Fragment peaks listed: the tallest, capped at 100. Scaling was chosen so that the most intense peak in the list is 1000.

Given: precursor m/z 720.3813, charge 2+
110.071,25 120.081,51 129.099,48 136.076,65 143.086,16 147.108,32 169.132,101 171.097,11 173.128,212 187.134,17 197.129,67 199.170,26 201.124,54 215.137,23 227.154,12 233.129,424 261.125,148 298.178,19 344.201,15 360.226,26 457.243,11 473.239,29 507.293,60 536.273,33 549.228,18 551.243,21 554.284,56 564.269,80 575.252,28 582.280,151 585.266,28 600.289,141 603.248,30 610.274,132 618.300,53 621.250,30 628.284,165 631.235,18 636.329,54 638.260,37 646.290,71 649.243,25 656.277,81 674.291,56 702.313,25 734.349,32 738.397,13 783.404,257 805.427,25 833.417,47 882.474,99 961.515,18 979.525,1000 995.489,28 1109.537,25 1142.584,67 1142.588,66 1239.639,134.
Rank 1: SIPYPVFEFGGVK
ID confidence: 99%
Mods: none
Formula: C71H102N14O18
Error: -1.1 ppm
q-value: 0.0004
Peaks accounted for: 120.081 is immonium F, 136.076 is immonium Y, 169.132 is int PV-CO, 173.128 is a2, 197.129 is int PV, 201.124 is b2, 233.129 is int PY-CO, 261.125 is int PY, 298.178 is b3, 360.226 is y4, 457.243 is int PYPV, 473.239 is int PVFE, 507.293 is y5, 636.329 is y6, 783.404 is y7, 882.474 is y8, 961.515 is y9-H2O, 979.525 is y9, 1142.588 is y10, 1239.639 is y11

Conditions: Digested with trypsin.